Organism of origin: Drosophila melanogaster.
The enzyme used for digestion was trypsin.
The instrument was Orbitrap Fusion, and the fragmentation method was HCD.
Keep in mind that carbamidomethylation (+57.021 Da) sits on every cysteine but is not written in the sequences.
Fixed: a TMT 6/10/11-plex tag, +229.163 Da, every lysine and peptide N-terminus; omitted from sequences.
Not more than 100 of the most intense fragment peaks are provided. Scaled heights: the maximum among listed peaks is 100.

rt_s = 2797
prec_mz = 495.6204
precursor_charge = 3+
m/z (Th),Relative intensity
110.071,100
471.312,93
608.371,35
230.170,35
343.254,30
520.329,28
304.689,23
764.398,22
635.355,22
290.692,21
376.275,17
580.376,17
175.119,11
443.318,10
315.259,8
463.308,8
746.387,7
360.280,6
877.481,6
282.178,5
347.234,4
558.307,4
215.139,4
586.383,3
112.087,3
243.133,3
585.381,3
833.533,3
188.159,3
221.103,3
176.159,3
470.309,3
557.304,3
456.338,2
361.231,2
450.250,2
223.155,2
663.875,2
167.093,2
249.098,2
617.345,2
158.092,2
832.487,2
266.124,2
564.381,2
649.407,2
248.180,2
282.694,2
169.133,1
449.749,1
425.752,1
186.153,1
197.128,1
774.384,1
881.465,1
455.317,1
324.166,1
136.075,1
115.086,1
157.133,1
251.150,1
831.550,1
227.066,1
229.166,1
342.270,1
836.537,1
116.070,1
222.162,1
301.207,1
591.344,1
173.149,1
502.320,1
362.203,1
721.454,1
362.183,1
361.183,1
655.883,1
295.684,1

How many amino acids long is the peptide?
It has 9 residues.

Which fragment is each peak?
376.275 -> y1 +K; 463.308 -> y2 +S; 520.329 -> y3 +G; 635.355 -> y4 +D; 764.398 -> y5 +E; 877.481 -> y6 +L; 343.254 -> b1 +L; 471.312 -> b2 +Q; 608.371 -> b3 +H; 304.689 -> b3++; 721.454 -> b4 +L; 361.231 -> b4++; 425.752 -> b5++ +E; 223.155 -> y2-H2O++; 502.320 -> y3-H2O; 617.345 -> y4-H2O; 746.387 -> y5-H2O; 591.344 -> b3-NH3; 295.684 -> b3-H2O++; 832.487 -> b5-H2O; 315.259 -> a1; 443.318 -> a2; 580.376 -> a3; 215.139 -> internal LE-CO; 243.133 -> internal LE; 251.150 -> internal HL; 266.124 -> internal QH; 110.071 -> imm(H); 230.170 -> intact tag

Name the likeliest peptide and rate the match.
LQHLEDGSK (prob. 99%)

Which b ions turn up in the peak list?
b1, b2, b3, b4 and b5.

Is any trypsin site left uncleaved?
It has none.

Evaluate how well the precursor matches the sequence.
The m/z calculates to 495.6206, so the error is -0.4 ppm.

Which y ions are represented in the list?
y1, y2, y3, y4, y5 and y6.